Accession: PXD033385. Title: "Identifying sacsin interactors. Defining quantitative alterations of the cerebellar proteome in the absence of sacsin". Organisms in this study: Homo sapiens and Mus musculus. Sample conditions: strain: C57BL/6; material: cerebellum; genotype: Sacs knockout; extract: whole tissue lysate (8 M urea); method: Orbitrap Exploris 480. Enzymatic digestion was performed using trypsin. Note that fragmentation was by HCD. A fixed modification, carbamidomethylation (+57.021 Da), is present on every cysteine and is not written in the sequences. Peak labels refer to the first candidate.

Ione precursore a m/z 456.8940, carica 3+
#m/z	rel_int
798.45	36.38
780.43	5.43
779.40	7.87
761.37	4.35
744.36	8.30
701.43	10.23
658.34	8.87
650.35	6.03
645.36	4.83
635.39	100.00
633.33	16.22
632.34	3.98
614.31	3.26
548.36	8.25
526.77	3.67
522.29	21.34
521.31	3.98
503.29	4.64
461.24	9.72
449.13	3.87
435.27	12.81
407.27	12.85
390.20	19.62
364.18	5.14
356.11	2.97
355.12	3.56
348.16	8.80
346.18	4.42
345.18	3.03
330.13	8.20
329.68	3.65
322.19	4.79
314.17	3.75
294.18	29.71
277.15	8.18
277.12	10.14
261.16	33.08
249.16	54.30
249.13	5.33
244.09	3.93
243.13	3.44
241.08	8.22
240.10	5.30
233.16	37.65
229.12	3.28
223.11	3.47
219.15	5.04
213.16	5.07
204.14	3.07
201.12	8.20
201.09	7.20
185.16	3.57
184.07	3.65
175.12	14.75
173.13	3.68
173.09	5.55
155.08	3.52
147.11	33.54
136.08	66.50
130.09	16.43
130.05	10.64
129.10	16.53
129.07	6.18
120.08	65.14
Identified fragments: 147.11 = y1; 294.18 = y2; 407.27 = y3; 204.14 = y3^2; 522.29 = y4; 650.35 = y5; 779.40 = y6; 261.16 = b2; 390.20 = b3; 461.24 = b4; 129.10 = y1-H2O; 130.09 = y1-NH3; 277.15 = y2-NH3; 632.34 = y5-H2O; 633.33 = y5-NH3; 233.16 = a2; 330.13 = int EAE; 348.16 = int FEA; 120.08 = immonium F
Top hit: LFEAEEQDLFK
Confidence in the match: near certain, 99%
PTMs: none
Chemical formula: C63H93N13O21
Intensity explained: 42%
Measured neutral mass: 1367.660 Da
Residues whose order the peaks leave open: L1-F2